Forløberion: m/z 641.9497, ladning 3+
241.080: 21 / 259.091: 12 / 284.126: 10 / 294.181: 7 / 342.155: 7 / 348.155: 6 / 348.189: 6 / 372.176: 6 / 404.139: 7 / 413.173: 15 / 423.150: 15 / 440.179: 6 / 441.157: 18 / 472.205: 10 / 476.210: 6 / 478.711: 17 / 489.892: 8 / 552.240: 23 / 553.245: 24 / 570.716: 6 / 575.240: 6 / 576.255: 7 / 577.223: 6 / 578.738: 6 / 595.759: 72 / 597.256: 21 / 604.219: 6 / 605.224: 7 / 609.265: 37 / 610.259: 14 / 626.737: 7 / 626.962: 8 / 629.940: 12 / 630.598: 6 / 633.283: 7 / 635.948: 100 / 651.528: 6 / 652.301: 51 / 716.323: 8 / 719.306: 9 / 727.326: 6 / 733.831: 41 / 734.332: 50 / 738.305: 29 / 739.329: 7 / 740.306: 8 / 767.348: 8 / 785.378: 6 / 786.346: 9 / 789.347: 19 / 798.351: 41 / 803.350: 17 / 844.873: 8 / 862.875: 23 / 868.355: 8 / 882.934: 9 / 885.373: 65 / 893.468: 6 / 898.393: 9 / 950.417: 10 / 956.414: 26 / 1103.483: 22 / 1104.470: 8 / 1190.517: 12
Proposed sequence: QAEEYLSFAFEHC(+57.02)HR
Est. probability: 99%
Also possible: none
Chemical formula: C85H118N24O26S
Theoretical neutral mass: 1922.8370 Da
Bond coverage: 12 of 14
Protein match: PCI domain-containing protein 2 (PCID2, Q5JVF3)
Position in protein: 228-242
Precursor neutral mass: 1922.827 Da
Residues the ladder does not order: C13-R15
Annotation: 241.080 -> int(EE-18), 259.091 -> int(EE), 348.155 -> int(AFE), 348.189 -> int(LSF), 440.179 -> b4-18, 441.157 -> b4-17, 472.205 -> y3, 478.711 -> y7(2+), 552.240 -> y8(2+), 595.759 -> y9(2+), 604.219 -> b5-17, 609.265 -> y4, 635.948 -> p-18(3+), 652.301 -> y10(2+), 716.323 -> b6-18, 733.831 -> y11(2+), 734.332 -> b6, 738.305 -> y5, 789.347 -> y12-18(2+), 798.351 -> y12(2+), 803.350 -> b7-18, 862.875 -> y13(2+), 868.355 -> y6-17, 885.373 -> y6, 898.393 -> y14(2+), 950.417 -> b8-18, 956.414 -> y7, 1103.483 -> y8, 1190.517 -> y9

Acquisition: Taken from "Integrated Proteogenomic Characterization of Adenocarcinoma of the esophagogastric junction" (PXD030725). This one is from Homo sapiens. Conditions of this sample: material: esophagogastric junction tissue. For digestion, trypsin was used. Measurements were performed with autoflex as the instrument.